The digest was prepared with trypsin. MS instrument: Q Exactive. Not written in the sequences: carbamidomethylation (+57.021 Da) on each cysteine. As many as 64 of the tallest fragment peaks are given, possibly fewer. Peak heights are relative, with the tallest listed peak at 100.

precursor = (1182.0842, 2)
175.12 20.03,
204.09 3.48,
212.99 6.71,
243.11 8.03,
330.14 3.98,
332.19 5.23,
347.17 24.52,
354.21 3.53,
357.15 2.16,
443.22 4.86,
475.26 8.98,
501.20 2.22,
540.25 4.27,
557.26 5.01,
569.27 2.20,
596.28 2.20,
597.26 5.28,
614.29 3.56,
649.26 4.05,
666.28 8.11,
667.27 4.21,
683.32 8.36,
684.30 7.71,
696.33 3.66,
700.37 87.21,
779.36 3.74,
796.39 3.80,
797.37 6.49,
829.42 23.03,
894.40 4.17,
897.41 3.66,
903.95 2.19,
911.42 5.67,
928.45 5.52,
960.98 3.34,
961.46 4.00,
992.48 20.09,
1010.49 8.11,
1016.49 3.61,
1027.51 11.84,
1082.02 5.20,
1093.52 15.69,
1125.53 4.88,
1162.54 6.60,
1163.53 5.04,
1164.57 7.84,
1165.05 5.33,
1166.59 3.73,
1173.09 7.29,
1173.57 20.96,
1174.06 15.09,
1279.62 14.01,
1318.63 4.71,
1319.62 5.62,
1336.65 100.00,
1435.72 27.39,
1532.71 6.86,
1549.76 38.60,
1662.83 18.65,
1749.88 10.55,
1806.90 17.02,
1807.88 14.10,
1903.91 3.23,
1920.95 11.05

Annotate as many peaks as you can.
y1 +R 175.12; y3 +GD 347.17; y4 +K 475.26; y6 +PQ 700.37; y7 +E 829.42; y8 +Y 992.48; y9 +T 1093.52; y11 +VS 1279.62; y12 +G 1336.65; y13 +V 1435.72; y14 +N 1549.76; y15 +L 1662.83; y16 +S 1749.88; y17 +G 1806.90; y17++ 903.95; y18 +N 1920.95; y18++ 960.98; y20++ +NQ 1082.02; y21++ +S 1125.53; b4 443.22; b5 +N 557.26; b6 +G 614.29; b9 +SLN 928.45; b10 +V 1027.51; y3-NH3 330.14; y10-H2O 1162.54; y10-NH3 1163.53; y12-H2O 1318.63; y12-NH3 1319.62; y18-NH3 1903.91; y19-NH3++ 1016.49; b5-NH3 540.25; b6-H2O 596.28; b6-NH3 597.26; b7-H2O 683.32; b7-NH3 684.30; b8-H2O 796.39; b8-NH3 797.37; b9-NH3 911.42; b10-NH3 1010.49; b12-NH3 1166.59; prec-NH3++ 1173.57; int NQ 243.11; int PQK 354.21; int NQN 357.15

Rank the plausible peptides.
ISNQNGSLNVGVSTYEPQKGDR
Conf.: high
Other possibilities: none

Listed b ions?
b4, b5, b6, b9 and b10.